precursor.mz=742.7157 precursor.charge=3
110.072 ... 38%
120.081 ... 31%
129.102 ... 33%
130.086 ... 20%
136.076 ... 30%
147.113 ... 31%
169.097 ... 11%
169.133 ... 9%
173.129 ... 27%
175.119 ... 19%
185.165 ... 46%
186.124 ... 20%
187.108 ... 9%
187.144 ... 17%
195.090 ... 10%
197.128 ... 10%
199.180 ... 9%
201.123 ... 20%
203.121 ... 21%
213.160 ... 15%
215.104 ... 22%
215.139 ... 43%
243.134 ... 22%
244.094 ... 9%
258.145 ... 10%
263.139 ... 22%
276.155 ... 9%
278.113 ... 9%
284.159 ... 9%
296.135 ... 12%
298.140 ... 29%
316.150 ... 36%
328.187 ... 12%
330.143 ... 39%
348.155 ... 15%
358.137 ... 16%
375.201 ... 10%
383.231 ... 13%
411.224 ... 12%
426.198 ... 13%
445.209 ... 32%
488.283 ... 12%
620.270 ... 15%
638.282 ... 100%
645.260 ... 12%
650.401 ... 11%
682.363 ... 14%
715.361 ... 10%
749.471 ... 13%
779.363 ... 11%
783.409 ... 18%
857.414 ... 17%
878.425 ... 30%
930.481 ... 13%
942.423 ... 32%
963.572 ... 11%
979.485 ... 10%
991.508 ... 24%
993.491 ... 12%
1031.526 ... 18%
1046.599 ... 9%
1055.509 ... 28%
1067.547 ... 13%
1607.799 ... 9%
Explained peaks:
147.113,y1 +K
375.201,y3 +NN
488.283,y4 +L
682.363,y6 +GH
783.409,y7 +T
930.481,y8 +F
1031.526,y9 +T
213.160,b2 +LV
328.187,b3 +D
857.414,b8
1067.547,b10 +PL
129.102,y1-18
130.086,y1-17
185.165,a2
296.135,internal-HGT
110.072,imm. H
120.081,imm. F
136.076,imm. Y
Peptide candidates:
1. LVDAYHGTPLQTFTGHLNNK (99%)
Formula: C100H152N28O30; Error: +1.1 ppm; Intensity explained: 30%; Bonds covered: 11 of 19; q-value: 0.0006; Stretches of unproven order: L1-V2, A4-T8, P9-L10, G15-H16

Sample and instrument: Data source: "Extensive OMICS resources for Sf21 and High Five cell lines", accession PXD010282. The study covers Spodoptera frugiperda and Trichoplusia ni. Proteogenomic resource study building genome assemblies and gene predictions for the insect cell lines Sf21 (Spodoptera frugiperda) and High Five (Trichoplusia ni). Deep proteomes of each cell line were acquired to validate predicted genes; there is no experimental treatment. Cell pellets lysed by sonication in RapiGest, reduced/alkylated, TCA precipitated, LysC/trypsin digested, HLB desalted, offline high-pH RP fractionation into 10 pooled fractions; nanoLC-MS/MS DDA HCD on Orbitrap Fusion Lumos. Recorded for this sample: strain: Sf21; material: cells; extract: tryptic peptides, high pH reversed-phase prefractionated; method: MaxQuant Andromeda peak list, HCD FTMS. Digestion protease: trypsin. Note that fragments of known charge are reported as if singly charged.